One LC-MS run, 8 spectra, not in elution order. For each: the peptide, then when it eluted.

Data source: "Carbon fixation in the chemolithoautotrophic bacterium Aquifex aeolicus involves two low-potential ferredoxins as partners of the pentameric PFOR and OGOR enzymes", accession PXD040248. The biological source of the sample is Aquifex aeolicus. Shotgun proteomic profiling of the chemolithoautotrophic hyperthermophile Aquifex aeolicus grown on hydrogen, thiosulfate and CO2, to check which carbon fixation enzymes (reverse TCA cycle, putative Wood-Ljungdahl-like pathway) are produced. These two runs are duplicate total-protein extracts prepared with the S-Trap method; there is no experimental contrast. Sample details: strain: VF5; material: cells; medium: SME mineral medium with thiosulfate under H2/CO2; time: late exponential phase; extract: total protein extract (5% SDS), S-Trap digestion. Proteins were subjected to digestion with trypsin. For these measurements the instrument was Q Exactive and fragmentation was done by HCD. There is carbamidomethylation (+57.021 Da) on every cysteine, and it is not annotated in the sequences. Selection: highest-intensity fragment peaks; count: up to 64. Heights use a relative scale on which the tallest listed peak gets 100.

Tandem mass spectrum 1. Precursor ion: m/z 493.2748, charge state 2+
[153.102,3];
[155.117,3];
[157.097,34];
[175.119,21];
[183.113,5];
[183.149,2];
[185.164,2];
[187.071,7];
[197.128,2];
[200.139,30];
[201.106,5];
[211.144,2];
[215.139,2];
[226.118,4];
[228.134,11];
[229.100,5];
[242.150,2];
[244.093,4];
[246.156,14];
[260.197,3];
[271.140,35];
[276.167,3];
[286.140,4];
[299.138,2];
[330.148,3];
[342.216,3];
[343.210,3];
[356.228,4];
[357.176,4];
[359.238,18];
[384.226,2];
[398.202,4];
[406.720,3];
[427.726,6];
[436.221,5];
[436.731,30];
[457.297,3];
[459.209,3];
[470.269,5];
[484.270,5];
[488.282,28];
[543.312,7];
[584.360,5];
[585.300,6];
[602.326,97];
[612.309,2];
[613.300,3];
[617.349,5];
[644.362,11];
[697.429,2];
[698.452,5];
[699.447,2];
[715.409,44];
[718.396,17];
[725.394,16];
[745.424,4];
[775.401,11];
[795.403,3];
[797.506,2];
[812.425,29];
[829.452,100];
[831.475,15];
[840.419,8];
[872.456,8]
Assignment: GVNLNELAR, probability 99%
Peak assignments:
[153.102,3] = n/a;
[155.117,3] = n/a;
[157.097,34] = b2;
[175.119,21] = y1;
[183.113,5] = n/a;
[183.149,2] = n/a;
[185.164,2] = n/a;
[187.071,7] = n/a;
[197.128,2] = n/a;
[200.139,30] = int(NL-CO);
[201.106,5] = n/a;
[211.144,2] = n/a;
[215.139,2] = n/a;
[226.118,4] = n/a;
[228.134,11] = int(NL);
[229.100,5] = n/a;
[242.150,2] = n/a;
[244.093,4] = int(NE);
[246.156,14] = y2;
[260.197,3] = n/a;
[271.140,35] = b3;
[276.167,3] = n/a;
[286.140,4] = n/a;
[299.138,2] = n/a;
[330.148,3] = n/a;
[342.216,3] = y3-NH3;
[343.210,3] = n/a;
[356.228,4] = a4;
[357.176,4] = int(LNE);
[359.238,18] = y3;
[384.226,2] = b4;
[398.202,4] = n/a;
[406.720,3] = y7-NH3++;
[427.726,6] = n/a;
[436.221,5] = n/a;
[436.731,30] = n/a;
[457.297,3] = n/a;
[459.209,3] = n/a;
[470.269,5] = y4-H2O;
[484.270,5] = p-H2O++;
[488.282,28] = y4;
[543.312,7] = n/a;
[584.360,5] = n/a;
[585.300,6] = y5-NH3;
[602.326,97] = y5;
[612.309,2] = n/a;
[613.300,3] = n/a;
[617.349,5] = n/a;
[644.362,11] = n/a;
[697.429,2] = n/a;
[698.452,5] = n/a;
[699.447,2] = n/a;
[715.409,44] = y6;
[718.396,17] = n/a;
[725.394,16] = n/a;
[745.424,4] = n/a;
[775.401,11] = n/a;
[795.403,3] = n/a;
[797.506,2] = n/a;
[812.425,29] = y7-NH3;
[829.452,100] = y7;
[831.475,15] = n/a;
[840.419,8] = n/a;
[872.456,8] = n/a
Eluted at 75.9 min

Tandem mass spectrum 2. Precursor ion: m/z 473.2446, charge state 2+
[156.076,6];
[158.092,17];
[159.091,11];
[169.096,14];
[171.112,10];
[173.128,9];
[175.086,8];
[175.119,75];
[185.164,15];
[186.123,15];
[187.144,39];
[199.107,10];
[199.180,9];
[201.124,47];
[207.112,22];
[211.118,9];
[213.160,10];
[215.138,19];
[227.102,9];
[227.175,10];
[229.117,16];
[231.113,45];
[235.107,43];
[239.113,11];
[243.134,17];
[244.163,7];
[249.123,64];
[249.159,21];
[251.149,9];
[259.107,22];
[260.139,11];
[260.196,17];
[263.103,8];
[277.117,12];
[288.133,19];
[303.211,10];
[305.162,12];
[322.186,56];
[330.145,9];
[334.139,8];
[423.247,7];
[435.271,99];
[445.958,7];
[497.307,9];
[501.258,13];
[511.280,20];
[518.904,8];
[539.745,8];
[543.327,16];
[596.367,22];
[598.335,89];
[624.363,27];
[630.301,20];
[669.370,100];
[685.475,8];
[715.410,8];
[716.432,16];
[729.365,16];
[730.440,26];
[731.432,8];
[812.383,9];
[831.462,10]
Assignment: EFAYIFR, probability 99%
Peak assignments:
[156.076,6] = n/a;
[158.092,17] = y1-NH3;
[159.091,11] = n/a;
[169.096,14] = n/a;
[171.112,10] = n/a;
[173.128,9] = n/a;
[175.086,8] = n/a;
[175.119,75] = y1;
[185.164,15] = n/a;
[186.123,15] = n/a;
[187.144,39] = n/a;
[199.107,10] = n/a;
[199.180,9] = n/a;
[201.124,47] = n/a;
[207.112,22] = int(AY-CO);
[211.118,9] = n/a;
[213.160,10] = n/a;
[215.138,19] = n/a;
[227.102,9] = n/a;
[227.175,10] = n/a;
[229.117,16] = n/a;
[231.113,45] = n/a;
[235.107,43] = int(AY);
[239.113,11] = n/a;
[243.134,17] = n/a;
[244.163,7] = n/a;
[249.123,64] = a2;
[249.159,21] = n/a;
[251.149,9] = n/a;
[259.107,22] = b2-H2O;
[260.139,11] = n/a;
[260.196,17] = n/a;
[263.103,8] = n/a;
[277.117,12] = b2;
[288.133,19] = n/a;
[303.211,10] = n/a;
[305.162,12] = y2-NH3;
[322.186,56] = y2;
[330.145,9] = b3-H2O;
[334.139,8] = n/a;
[423.247,7] = n/a;
[435.271,99] = y3;
[445.958,7] = n/a;
[497.307,9] = n/a;
[501.258,13] = n/a;
[511.280,20] = n/a;
[518.904,8] = n/a;
[539.745,8] = n/a;
[543.327,16] = n/a;
[596.367,22] = n/a;
[598.335,89] = y4;
[624.363,27] = n/a;
[630.301,20] = n/a;
[669.370,100] = y5;
[685.475,8] = n/a;
[715.410,8] = n/a;
[716.432,16] = n/a;
[729.365,16] = n/a;
[730.440,26] = n/a;
[731.432,8] = n/a;
[812.383,9] = n/a;
[831.462,10] = n/a
Eluted at 111.4 min

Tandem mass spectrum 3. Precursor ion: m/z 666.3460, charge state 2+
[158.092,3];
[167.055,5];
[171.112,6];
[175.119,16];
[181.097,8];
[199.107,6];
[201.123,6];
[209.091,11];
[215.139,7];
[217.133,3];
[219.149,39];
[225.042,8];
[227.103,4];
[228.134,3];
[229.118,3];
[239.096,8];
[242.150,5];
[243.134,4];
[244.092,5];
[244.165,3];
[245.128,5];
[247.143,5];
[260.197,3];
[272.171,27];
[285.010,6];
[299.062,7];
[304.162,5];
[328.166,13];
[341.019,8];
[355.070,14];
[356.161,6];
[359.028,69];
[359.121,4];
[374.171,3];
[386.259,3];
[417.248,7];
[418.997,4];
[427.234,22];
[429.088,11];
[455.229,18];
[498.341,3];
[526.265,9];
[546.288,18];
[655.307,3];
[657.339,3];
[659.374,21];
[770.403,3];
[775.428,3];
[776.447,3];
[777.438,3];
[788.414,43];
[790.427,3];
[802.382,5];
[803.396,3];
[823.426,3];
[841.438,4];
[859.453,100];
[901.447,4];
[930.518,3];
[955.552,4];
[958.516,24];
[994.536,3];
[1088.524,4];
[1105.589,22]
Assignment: EPFVAEIEIER, probability 99%
Peak assignments:
[158.092,3] = y1-NH3;
[167.055,5] = n/a;
[171.112,6] = int(VA);
[175.119,16] = y1;
[181.097,8] = n/a;
[199.107,6] = a2;
[201.123,6] = n/a;
[209.091,11] = b2-H2O;
[215.139,7] = int(EI-CO);
[217.133,3] = int(PF-CO);
[219.149,39] = int(FV-CO);
[225.042,8] = n/a;
[227.103,4] = b2;
[228.134,3] = n/a;
[229.118,3] = n/a;
[239.096,8] = n/a;
[242.150,5] = n/a;
[243.134,4] = int(EI);
[244.092,5] = n/a;
[244.165,3] = n/a;
[245.128,5] = int(PF);
[247.143,5] = int(FV);
[260.197,3] = n/a;
[272.171,27] = n/a;
[285.010,6] = n/a;
[299.062,7] = n/a;
[304.162,5] = y2;
[328.166,13] = n/a;
[341.019,8] = n/a;
[355.070,14] = n/a;
[356.161,6] = b3-H2O;
[359.028,69] = n/a;
[359.121,4] = n/a;
[374.171,3] = b3;
[386.259,3] = n/a;
[417.248,7] = y3;
[418.997,4] = n/a;
[427.234,22] = n/a;
[429.088,11] = n/a;
[455.229,18] = b4-H2O;
[498.341,3] = n/a;
[526.265,9] = b5-H2O;
[546.288,18] = y4;
[655.307,3] = b6-H2O;
[657.339,3] = p-H2O++;
[659.374,21] = y5;
[770.403,3] = y6-H2O;
[775.428,3] = n/a;
[776.447,3] = n/a;
[777.438,3] = n/a;
[788.414,43] = y6;
[790.427,3] = n/a;
[802.382,5] = n/a;
[803.396,3] = n/a;
[823.426,3] = n/a;
[841.438,4] = y7-H2O;
[859.453,100] = y7;
[901.447,4] = n/a;
[930.518,3] = n/a;
[955.552,4] = n/a;
[958.516,24] = y8;
[994.536,3] = n/a;
[1088.524,4] = n/a;
[1105.589,22] = y9
Eluted at 119.0 min

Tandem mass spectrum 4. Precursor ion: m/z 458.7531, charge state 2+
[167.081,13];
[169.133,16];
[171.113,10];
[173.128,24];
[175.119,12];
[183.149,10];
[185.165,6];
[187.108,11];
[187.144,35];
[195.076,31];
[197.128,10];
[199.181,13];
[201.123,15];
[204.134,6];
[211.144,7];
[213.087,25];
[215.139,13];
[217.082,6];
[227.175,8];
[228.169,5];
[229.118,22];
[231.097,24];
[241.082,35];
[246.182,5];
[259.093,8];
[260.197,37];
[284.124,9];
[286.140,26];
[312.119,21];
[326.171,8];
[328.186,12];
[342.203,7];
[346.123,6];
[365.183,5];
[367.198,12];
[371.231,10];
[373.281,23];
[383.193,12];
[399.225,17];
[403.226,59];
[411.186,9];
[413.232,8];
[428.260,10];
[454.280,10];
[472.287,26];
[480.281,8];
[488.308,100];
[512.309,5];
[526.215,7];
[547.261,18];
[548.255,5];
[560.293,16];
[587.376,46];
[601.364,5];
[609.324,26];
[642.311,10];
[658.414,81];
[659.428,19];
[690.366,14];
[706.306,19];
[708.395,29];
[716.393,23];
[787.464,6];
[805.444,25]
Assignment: EEAVDLLK, probability 99%
Peak assignments:
[167.081,13] = n/a;
[169.133,16] = n/a;
[171.113,10] = n/a;
[173.128,24] = n/a;
[175.119,12] = n/a;
[183.149,10] = n/a;
[185.165,6] = n/a;
[187.108,11] = n/a;
[187.144,35] = n/a;
[195.076,31] = n/a;
[197.128,10] = n/a;
[199.181,13] = n/a;
[201.123,15] = n/a;
[204.134,6] = n/a;
[211.144,7] = n/a;
[213.087,25] = n/a;
[215.139,13] = n/a;
[217.082,6] = n/a;
[227.175,8] = n/a;
[228.169,5] = n/a;
[229.118,22] = n/a;
[231.097,24] = a2;
[241.082,35] = b2-H2O;
[246.182,5] = n/a;
[259.093,8] = b2;
[260.197,37] = y2;
[284.124,9] = n/a;
[286.140,26] = int(AVD);
[312.119,21] = b3-H2O;
[326.171,8] = n/a;
[328.186,12] = int(VDL);
[342.203,7] = int(DLL);
[346.123,6] = n/a;
[365.183,5] = n/a;
[367.198,12] = n/a;
[371.231,10] = n/a;
[373.281,23] = y3;
[383.193,12] = n/a;
[399.225,17] = int(AVDL);
[403.226,59] = n/a;
[411.186,9] = b4-H2O;
[413.232,8] = n/a;
[428.260,10] = n/a;
[454.280,10] = n/a;
[472.287,26] = n/a;
[480.281,8] = n/a;
[488.308,100] = y4;
[512.309,5] = n/a;
[526.215,7] = b5-H2O;
[547.261,18] = n/a;
[548.255,5] = n/a;
[560.293,16] = n/a;
[587.376,46] = y5;
[601.364,5] = n/a;
[609.324,26] = n/a;
[642.311,10] = n/a;
[658.414,81] = y6;
[659.428,19] = n/a;
[690.366,14] = n/a;
[706.306,19] = n/a;
[708.395,29] = n/a;
[716.393,23] = n/a;
[787.464,6] = y7;
[805.444,25] = n/a
Eluted at 77.8 min

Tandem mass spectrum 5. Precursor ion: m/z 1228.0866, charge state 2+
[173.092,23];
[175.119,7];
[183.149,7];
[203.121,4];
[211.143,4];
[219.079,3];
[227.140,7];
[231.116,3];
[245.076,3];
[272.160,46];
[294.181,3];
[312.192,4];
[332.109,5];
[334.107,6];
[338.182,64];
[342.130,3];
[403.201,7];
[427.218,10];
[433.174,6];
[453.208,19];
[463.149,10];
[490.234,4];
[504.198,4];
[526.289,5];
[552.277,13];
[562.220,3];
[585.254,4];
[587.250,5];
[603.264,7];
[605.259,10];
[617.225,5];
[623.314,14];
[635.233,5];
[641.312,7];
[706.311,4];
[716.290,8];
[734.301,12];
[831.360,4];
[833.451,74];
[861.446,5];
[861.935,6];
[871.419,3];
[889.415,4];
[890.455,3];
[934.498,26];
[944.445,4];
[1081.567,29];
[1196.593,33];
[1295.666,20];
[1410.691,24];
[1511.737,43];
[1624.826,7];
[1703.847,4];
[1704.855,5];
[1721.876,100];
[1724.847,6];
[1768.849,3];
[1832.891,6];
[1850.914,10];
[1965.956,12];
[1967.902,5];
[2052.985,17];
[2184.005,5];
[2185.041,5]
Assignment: TAVMSDEPITDVDFTPLAVDYR, probability 99%
Peak assignments:
[173.092,23] = b2;
[175.119,7] = y1;
[183.149,7] = int(PI-CO);
[203.121,4] = int(VM-CO);
[211.143,4] = int(PI);
[219.079,3] = int(MS);
[227.140,7] = n/a;
[231.116,3] = int(VM);
[245.076,3] = int(DE);
[272.160,46] = b3;
[294.181,3] = int(PIT-H2O);
[312.192,4] = int(PIT);
[332.109,5] = int(SDE);
[334.107,6] = int(MSD);
[338.182,64] = y2;
[342.130,3] = int(DEP);
[403.201,7] = b4;
[427.218,10] = int(PITD);
[433.174,6] = int(VMSD);
[453.208,19] = y3;
[463.149,10] = int(MSDE);
[490.234,4] = b5;
[504.198,4] = n/a;
[526.289,5] = int(PITDV);
[552.277,13] = y4;
[562.220,3] = n/a;
[585.254,4] = n/a;
[587.250,5] = b6-H2O;
[603.264,7] = n/a;
[605.259,10] = b6;
[617.225,5] = n/a;
[623.314,14] = y5;
[635.233,5] = n/a;
[641.312,7] = int(PITDVD);
[706.311,4] = a7;
[716.290,8] = b7-H2O;
[734.301,12] = b7;
[831.360,4] = b8;
[833.451,74] = y7;
[861.446,5] = y15++;
[861.935,6] = n/a;
[871.419,3] = n/a;
[889.415,4] = n/a;
[890.455,3] = n/a;
[934.498,26] = y8;
[944.445,4] = b9;
[1081.567,29] = y9;
[1196.593,33] = y10;
[1295.666,20] = y11;
[1410.691,24] = y12;
[1511.737,43] = y13;
[1624.826,7] = y14;
[1703.847,4] = y15-H2O;
[1704.855,5] = y15-NH3;
[1721.876,100] = y15;
[1724.847,6] = n/a;
[1768.849,3] = n/a;
[1832.891,6] = n/a;
[1850.914,10] = y16;
[1965.956,12] = y17;
[1967.902,5] = n/a;
[2052.985,17] = y18;
[2184.005,5] = y19;
[2185.041,5] = n/a
Eluted at 138.0 min

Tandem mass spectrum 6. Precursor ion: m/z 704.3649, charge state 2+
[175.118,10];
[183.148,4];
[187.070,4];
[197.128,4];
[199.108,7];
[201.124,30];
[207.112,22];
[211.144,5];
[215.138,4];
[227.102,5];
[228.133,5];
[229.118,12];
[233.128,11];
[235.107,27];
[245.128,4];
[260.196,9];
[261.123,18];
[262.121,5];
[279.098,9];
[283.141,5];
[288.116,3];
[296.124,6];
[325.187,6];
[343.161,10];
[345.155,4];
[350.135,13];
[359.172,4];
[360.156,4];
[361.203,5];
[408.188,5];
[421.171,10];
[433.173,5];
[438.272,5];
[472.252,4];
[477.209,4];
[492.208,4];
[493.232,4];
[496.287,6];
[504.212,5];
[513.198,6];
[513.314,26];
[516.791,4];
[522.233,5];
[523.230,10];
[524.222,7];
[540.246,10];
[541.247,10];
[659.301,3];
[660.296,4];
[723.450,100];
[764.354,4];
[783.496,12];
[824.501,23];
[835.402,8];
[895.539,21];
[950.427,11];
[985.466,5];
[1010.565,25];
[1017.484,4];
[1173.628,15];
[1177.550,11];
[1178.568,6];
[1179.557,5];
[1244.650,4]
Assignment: YAYDATPIPIQR, probability 99%
Peak assignments:
[175.118,10] = y1;
[183.148,4] = int(PI-CO);
[187.070,4] = int(DA);
[197.128,4] = n/a;
[199.108,7] = int(TP);
[201.124,30] = n/a;
[207.112,22] = a2;
[211.144,5] = int(PI);
[215.138,4] = n/a;
[227.102,5] = n/a;
[228.133,5] = n/a;
[229.118,12] = n/a;
[233.128,11] = n/a;
[235.107,27] = b2;
[245.128,4] = n/a;
[260.196,9] = n/a;
[261.123,18] = n/a;
[262.121,5] = n/a;
[279.098,9] = int(YD);
[283.141,5] = n/a;
[288.116,3] = int(DAT);
[296.124,6] = n/a;
[325.187,6] = n/a;
[343.161,10] = n/a;
[345.155,4] = n/a;
[350.135,13] = int(AYD);
[359.172,4] = n/a;
[360.156,4] = n/a;
[361.203,5] = n/a;
[408.188,5] = n/a;
[421.171,10] = int(AYDA);
[433.173,5] = n/a;
[438.272,5] = n/a;
[472.252,4] = n/a;
[477.209,4] = n/a;
[492.208,4] = n/a;
[493.232,4] = n/a;
[496.287,6] = y4-NH3;
[504.212,5] = n/a;
[513.198,6] = b4;
[513.314,26] = y4;
[516.791,4] = n/a;
[522.233,5] = n/a;
[523.230,10] = n/a;
[524.222,7] = n/a;
[540.246,10] = n/a;
[541.247,10] = n/a;
[659.301,3] = n/a;
[660.296,4] = n/a;
[723.450,100] = y6;
[764.354,4] = n/a;
[783.496,12] = n/a;
[824.501,23] = y7;
[835.402,8] = n/a;
[895.539,21] = y8;
[950.427,11] = n/a;
[985.466,5] = n/a;
[1010.565,25] = y9;
[1017.484,4] = n/a;
[1173.628,15] = y10;
[1177.550,11] = n/a;
[1178.568,6] = n/a;
[1179.557,5] = n/a;
[1244.650,4] = y11
Eluted at 99.2 min

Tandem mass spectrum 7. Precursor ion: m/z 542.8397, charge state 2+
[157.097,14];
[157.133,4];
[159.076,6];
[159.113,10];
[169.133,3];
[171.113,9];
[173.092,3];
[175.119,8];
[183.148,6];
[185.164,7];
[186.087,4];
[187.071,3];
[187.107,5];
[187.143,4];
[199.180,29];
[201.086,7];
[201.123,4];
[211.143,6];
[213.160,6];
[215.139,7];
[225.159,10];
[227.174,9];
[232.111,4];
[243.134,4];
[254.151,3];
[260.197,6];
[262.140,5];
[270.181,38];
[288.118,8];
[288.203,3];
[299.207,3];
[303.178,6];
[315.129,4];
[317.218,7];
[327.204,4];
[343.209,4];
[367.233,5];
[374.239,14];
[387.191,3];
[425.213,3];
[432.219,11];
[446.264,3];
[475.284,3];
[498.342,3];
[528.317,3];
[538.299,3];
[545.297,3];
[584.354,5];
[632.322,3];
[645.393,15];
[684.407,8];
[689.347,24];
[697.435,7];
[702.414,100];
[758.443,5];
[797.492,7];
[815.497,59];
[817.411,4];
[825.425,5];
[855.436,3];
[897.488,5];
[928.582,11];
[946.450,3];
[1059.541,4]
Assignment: GVIIGTGIGGLK, probability 99%
Peak assignments:
[157.097,14] = b2;
[157.133,4] = n/a;
[159.076,6] = int(GT);
[159.113,10] = n/a;
[169.133,3] = n/a;
[171.113,9] = int(IG);
[173.092,3] = n/a;
[175.119,8] = n/a;
[183.148,6] = n/a;
[185.164,7] = int(VI-CO);
[186.087,4] = n/a;
[187.071,3] = n/a;
[187.107,5] = n/a;
[187.143,4] = n/a;
[199.180,29] = int(II-CO);
[201.086,7] = n/a;
[201.123,4] = n/a;
[211.143,6] = n/a;
[213.160,6] = int(VI);
[215.139,7] = n/a;
[225.159,10] = n/a;
[227.174,9] = int(II);
[232.111,4] = n/a;
[243.134,4] = n/a;
[254.151,3] = n/a;
[260.197,6] = y2;
[262.140,5] = n/a;
[270.181,38] = b3;
[288.118,8] = n/a;
[288.203,3] = n/a;
[299.207,3] = y3-H2O;
[303.178,6] = n/a;
[315.129,4] = n/a;
[317.218,7] = y3;
[327.204,4] = n/a;
[343.209,4] = n/a;
[367.233,5] = n/a;
[374.239,14] = y4;
[387.191,3] = n/a;
[425.213,3] = n/a;
[432.219,11] = n/a;
[446.264,3] = n/a;
[475.284,3] = n/a;
[498.342,3] = n/a;
[528.317,3] = n/a;
[538.299,3] = n/a;
[545.297,3] = n/a;
[584.354,5] = n/a;
[632.322,3] = n/a;
[645.393,15] = y7;
[684.407,8] = y8-H2O;
[689.347,24] = n/a;
[697.435,7] = n/a;
[702.414,100] = y8;
[758.443,5] = n/a;
[797.492,7] = y9-H2O;
[815.497,59] = y9;
[817.411,4] = n/a;
[825.425,5] = n/a;
[855.436,3] = n/a;
[897.488,5] = n/a;
[928.582,11] = y10;
[946.450,3] = n/a;
[1059.541,4] = n/a
Eluted at 102.5 min

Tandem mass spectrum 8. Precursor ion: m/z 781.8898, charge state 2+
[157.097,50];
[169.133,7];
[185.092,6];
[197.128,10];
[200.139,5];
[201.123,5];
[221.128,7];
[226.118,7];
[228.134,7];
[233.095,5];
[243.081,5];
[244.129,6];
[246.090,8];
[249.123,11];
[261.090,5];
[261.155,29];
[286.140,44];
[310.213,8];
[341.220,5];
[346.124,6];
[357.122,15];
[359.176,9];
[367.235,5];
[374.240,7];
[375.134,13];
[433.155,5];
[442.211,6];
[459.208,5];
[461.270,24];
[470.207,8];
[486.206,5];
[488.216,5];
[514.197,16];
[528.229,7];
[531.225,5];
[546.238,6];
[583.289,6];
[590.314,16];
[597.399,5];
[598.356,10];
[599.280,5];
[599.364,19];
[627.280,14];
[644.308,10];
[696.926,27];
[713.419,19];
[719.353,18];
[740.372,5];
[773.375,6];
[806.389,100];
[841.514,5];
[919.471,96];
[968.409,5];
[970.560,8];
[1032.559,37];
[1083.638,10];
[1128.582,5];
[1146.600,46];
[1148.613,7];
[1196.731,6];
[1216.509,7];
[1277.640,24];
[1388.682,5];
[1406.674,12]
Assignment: GVEMNLLSEESINK, probability 99%
Peak assignments:
[157.097,50] = b2;
[169.133,7] = n/a;
[185.092,6] = n/a;
[197.128,10] = n/a;
[200.139,5] = int(NL-CO);
[201.123,5] = int(LS);
[221.128,7] = n/a;
[226.118,7] = n/a;
[228.134,7] = int(NL);
[233.095,5] = int(EM-CO);
[243.081,5] = int(EM-H2O);
[244.129,6] = y2-NH3;
[246.090,8] = int(MN);
[249.123,11] = n/a;
[261.090,5] = int(EM);
[261.155,29] = y2;
[286.140,44] = b3;
[310.213,8] = n/a;
[341.220,5] = int(NLL);
[346.124,6] = int(SEE);
[357.122,15] = int(EMN-H2O);
[359.176,9] = int(MNL);
[367.235,5] = n/a;
[374.240,7] = y3;
[375.134,13] = int(EMN);
[433.155,5] = int(SEES);
[442.211,6] = n/a;
[459.208,5] = int(LSEE);
[461.270,24] = y4;
[470.207,8] = n/a;
[486.206,5] = n/a;
[488.216,5] = int(EMNL);
[514.197,16] = b5-NH3;
[528.229,7] = n/a;
[531.225,5] = b5;
[546.238,6] = n/a;
[583.289,6] = n/a;
[590.314,16] = y5;
[597.399,5] = n/a;
[598.356,10] = n/a;
[599.280,5] = n/a;
[599.364,19] = n/a;
[627.280,14] = b6-NH3;
[644.308,10] = b6;
[696.926,27] = n/a;
[713.419,19] = n/a;
[719.353,18] = y6;
[740.372,5] = b7-NH3;
[773.375,6] = p-NH3++;
[806.389,100] = y7;
[841.514,5] = n/a;
[919.471,96] = y8;
[968.409,5] = n/a;
[970.560,8] = n/a;
[1032.559,37] = y9;
[1083.638,10] = n/a;
[1128.582,5] = y10-H2O;
[1146.600,46] = y10;
[1148.613,7] = n/a;
[1196.731,6] = n/a;
[1216.509,7] = n/a;
[1277.640,24] = y11;
[1388.682,5] = y12-H2O;
[1406.674,12] = y12
Eluted at 112.5 min